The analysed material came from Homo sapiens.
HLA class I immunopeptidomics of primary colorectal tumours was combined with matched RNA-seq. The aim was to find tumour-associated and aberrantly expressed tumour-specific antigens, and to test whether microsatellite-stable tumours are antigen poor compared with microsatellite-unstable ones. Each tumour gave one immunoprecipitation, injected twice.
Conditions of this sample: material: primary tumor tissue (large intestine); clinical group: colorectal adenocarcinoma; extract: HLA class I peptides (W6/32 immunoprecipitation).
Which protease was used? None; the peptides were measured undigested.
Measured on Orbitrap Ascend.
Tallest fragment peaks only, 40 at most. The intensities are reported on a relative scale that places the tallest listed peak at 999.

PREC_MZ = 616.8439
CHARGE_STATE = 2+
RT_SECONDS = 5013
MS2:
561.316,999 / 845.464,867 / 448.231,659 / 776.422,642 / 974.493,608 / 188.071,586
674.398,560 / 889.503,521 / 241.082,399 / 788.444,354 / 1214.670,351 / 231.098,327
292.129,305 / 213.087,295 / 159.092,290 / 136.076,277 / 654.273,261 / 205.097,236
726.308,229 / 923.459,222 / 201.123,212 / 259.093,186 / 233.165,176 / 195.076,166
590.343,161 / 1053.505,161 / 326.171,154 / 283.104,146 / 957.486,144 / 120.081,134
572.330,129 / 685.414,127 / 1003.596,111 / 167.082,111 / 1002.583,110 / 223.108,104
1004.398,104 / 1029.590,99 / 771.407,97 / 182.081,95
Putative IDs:
1. ETIIWRTKW - secure, 99%
Modifications: none
Chemical formula: C59H89N15O14
Theoretical neutral mass: 1231.6713 Da
Error: +1.5 ppm
Backbone bonds with an ion: 5 of 8
Protein match: Gamma-taxilin (TXLNG, Q9NUQ3)
Species: Homo sapiens
Precursor neutral mass: 1231.673 Da
Order taken from the database: E1-T2, R6-K8
Annotated peaks: immonium W at 159.092, y1 at 205.097, b2-H2O at 213.087, b2 at 231.098, b3-H2O at 326.171, y4-H2O at 572.330, y4 at 590.343, y5 at 776.422, y6 at 889.503, y7 at 1002.583
Probable co-eluting peptide: EEEGNLLRSW [z=2] - b2 at 259.093, y2 at 292.129, y3 at 448.231, y4 at 561.316, y5 at 674.398, y6 at 788.444, y7 at 845.464